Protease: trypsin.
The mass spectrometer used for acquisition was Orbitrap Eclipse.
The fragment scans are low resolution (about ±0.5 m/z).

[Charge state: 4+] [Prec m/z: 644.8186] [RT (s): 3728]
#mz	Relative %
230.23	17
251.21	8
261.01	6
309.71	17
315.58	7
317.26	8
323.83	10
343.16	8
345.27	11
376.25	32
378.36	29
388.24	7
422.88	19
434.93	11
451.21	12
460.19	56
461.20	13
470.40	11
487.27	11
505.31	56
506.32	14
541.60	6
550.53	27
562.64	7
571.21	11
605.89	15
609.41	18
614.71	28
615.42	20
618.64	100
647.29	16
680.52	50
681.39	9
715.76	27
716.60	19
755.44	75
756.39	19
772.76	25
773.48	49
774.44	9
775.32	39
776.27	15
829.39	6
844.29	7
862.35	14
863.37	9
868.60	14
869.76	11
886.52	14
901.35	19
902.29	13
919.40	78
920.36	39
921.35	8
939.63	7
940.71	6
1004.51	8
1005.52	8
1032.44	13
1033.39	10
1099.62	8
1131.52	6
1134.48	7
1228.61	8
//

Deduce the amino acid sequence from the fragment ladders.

The 4+ precursor at m/z 644.8186 corresponds to a neutral mass of 2575.245 Da.

y series read C-terminus first; origin at water plus a proton (19.018):
y1 376.25: +357.23 = K(+229.16)
y2 505.31: +129.06 = E
y4 755.44: +250.13 = a gap that may be H + L/I, or S + Y (this step gives no order)
y5 868.60: +113.16 = L/I
y6 939.63: +71.03 = A
y7 1099.62: +159.99 = C(+57.02)
y8 1228.61: +128.99 = E
From the final y ion to the full peptide (MH+): 1347.64 = residues not identified by this step

b ions: N-terminus first, starting mass one proton (1.007):
b1 345.27: +344.26 = D with the terminal +229.16
b2 460.19: +114.92 = D
b4 775.32: +315.13 = a gap that may be E + W (this step gives no order)
b5 862.35: +87.03 = S
b6 919.40: +57.05 = G
b7 1032.44: +113.04 = L/I

Across the two ladders, b 1032.44 to the complement of y 1228.61: 316.21 = a gap that may be C(+57.02) + R (this step gives no order)

Combined: [TMT6plex]-DD<gap 315.13>SGL<gap 316.21>EC[Carbamidomethyl]AL<gap 250.13>EK[TMT6plex]. These steps give only the mass of each gap. Leu and Ile weigh the same, so both are written L.

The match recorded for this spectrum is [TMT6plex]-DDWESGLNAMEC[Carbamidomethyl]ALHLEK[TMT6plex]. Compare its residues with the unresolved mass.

The gap of 315.13 is WE, calculated 315.122.
The gap of 316.21 is NAM, calculated 316.121.
The gap of 250.13 is HL, calculated 250.143.
Total: 2575.245 Da calculated, 2575.245 Da from the precursor.

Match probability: 99%
Annotated peaks: 309.71 is y3^2; 317.26 is a1; 323.83 is b3^2; 345.27 is b1; 376.25 is y1; 378.36 is y4^2; 388.24 is b4^2; 434.93 is y5^2; 460.19 is b2; 461.20 is b2 M+1; 470.40 is y6^2; 487.27 is y2-18; 505.31 is y2; 506.32 is y2 M+1; 550.53 is y7^2; 609.41 is b9^2; 680.52 is y9^2; 715.76 is y10^2; 755.44 is y4; 756.39 is y4 M+1; 772.76 is y11^2; 775.32 is b4; 776.27 is b4 M+1; 829.39 is y12^2; 844.29 is b5-18; 862.35 is b5; 863.37 is b5 M+1; 868.60 is y5; 901.35 is b6-18 or y14^2; 919.40 is b6; 920.36 is b6 M+1; 939.63 is y6; 1004.51 is a7; 1032.44 is b7; 1033.39 is b7 M+1; 1099.62 is y7; 1228.61 is y8